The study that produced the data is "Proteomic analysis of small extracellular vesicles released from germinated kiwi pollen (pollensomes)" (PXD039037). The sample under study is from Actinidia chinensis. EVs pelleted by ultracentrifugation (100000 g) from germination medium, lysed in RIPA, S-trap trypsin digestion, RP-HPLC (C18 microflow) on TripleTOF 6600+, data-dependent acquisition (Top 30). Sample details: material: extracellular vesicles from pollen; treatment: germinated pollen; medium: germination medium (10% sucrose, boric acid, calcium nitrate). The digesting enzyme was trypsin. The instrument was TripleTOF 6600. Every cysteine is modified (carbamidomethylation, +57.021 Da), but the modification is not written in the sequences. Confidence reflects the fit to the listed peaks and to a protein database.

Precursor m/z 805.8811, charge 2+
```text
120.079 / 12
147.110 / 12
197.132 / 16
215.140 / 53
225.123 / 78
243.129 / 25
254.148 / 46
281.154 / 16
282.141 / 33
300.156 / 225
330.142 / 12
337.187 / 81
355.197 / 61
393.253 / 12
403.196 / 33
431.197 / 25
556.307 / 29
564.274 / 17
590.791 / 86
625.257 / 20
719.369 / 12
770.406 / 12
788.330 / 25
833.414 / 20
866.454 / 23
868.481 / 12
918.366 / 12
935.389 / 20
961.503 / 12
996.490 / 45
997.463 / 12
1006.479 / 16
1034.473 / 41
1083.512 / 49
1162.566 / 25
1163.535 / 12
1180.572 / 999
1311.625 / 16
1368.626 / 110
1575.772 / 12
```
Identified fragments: 147.110 (y1 +K), 393.253 (y3 +FV), 556.307 (y4 +Y), 719.369 (y5 +Y), 833.414 (y6 +N), 996.490 (y7 +Y), 1083.512 (y8 +S), 1180.572 (y9 +P), 590.791 (y9++), 1311.625 (y10 +M), 1368.626 (y11 +G), 300.156 (b3 +ELG), 431.197 (b4 +M), 1162.566 (y9-H2O), 1163.535 (y9-NH3), 225.123 (b2-H2O), 282.141 (b3-H2O), 215.140 (a2), 788.330 (int(PSYNYY)), 120.079 (imm F)
Candidate sequences:
1. ELGMPSYNYYFVK	99%
Matched intensity: 79%; Bond coverage: 10 of 12; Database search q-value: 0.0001